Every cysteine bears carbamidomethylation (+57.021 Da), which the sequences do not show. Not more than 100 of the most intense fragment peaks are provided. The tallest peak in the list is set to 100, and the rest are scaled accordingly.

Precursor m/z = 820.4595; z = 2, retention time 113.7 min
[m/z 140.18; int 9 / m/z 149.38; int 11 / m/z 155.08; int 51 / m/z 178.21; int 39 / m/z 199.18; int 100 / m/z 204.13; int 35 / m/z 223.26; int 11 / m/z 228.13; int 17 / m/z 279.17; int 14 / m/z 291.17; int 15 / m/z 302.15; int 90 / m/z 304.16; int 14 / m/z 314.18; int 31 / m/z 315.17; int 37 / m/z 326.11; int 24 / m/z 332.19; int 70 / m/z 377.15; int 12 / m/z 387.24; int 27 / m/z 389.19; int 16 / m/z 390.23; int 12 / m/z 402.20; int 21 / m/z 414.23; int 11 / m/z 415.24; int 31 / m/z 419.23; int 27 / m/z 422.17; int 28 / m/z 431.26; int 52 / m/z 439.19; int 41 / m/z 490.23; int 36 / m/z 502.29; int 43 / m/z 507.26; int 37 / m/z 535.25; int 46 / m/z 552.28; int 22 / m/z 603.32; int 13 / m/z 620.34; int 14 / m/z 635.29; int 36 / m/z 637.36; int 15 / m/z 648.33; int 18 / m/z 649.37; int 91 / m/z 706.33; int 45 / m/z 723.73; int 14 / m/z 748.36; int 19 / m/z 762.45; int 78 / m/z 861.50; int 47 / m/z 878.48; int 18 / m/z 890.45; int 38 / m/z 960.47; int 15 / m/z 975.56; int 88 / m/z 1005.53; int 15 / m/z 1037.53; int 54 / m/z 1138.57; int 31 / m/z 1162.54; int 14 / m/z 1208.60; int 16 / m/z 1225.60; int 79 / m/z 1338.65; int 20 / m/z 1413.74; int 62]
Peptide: LID[Dehydrated]NNINVIFAVQGK [strong]
Formula: C75H122N20O21
Calculated monoisotopic mass: 1638.9093 Da
Precursor error: -3.0 ppm
Explained intensity: 49%
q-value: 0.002
Protein: Integrin beta-8 (ITGB8, P26012)
Location: 332-346
Organism: Homo sapiens
Neutral mass: 1638.904 Da
Order not shown by the fragments: D3-N5, G14-K15
Peak identities:
199.18  a2
204.13  y2
228.13  int NI
314.18  y3-H2O
315.17  y3-NH3
326.11  int D[Dehydrated]NN
332.19  y3
431.26  y4
439.19  int ID[Dehydrated]NN
502.29  y5
535.25  b5-NH3
552.28  b5
648.33  b6-NH3
649.37  y6
762.45  y7
861.50  y8
878.48  b8
975.56  y9
1413.74  y13

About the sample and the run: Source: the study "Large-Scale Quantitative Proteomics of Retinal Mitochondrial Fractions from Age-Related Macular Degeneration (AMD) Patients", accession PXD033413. Sample: Homo sapiens. The proteins had been digested by trypsin. MS instrument: Orbitrap Fusion Lumos.